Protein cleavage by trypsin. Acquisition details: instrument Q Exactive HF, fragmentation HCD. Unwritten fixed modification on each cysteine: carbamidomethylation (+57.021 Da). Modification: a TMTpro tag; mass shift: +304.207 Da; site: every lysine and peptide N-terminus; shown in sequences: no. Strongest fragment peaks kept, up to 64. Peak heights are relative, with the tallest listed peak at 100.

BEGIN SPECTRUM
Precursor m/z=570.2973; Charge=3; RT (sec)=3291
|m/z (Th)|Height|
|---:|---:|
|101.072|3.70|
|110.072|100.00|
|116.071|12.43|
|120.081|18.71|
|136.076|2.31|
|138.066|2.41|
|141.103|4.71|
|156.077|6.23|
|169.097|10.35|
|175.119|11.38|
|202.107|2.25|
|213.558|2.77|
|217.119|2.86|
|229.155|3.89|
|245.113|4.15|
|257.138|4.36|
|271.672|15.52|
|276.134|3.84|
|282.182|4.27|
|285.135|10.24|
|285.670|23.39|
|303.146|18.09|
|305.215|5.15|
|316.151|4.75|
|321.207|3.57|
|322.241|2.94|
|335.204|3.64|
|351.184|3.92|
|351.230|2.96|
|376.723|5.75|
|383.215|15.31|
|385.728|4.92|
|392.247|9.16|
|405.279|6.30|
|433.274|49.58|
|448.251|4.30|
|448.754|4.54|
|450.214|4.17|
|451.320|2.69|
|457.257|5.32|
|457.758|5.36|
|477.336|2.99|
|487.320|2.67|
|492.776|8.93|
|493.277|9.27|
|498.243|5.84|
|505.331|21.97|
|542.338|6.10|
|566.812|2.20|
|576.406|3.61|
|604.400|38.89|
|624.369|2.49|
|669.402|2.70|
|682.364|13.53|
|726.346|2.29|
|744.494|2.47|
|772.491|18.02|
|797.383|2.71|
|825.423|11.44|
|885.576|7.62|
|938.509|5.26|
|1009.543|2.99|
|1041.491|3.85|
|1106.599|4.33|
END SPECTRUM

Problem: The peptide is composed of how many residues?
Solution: 11 residues in total.

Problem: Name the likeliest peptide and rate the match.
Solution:
- QHVTE[Methyl]AFQFHF, very likely

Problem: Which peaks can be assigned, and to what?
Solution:
Q immonium	101.072
H immonium	110.072
F immonium	120.081
internal TE[Methyl]-CO	217.119
internal TE[Methyl]	245.113
internal FQ	276.134
y2-H2O	285.135
b2²⁺	285.670
y2	303.146
whole tag	305.215
internal TE[Methyl]A	316.151
b3²⁺	335.204
b4-H2O²⁺	376.723
b4²⁺	385.728
a1	405.279
b1	433.274
b5-H2O²⁺	448.251
b5-H2O²⁺ isotope	448.754
y3	450.214
b5²⁺	457.257
b5²⁺ isotope	457.758
b6²⁺	492.776
b6²⁺ isotope	493.277
a2	542.338
b3	669.402

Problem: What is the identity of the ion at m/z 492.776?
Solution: You are looking at b6²⁺ at m/z 492.776, which corresponds to the first 6 residues (QHVTEA), charge 2+.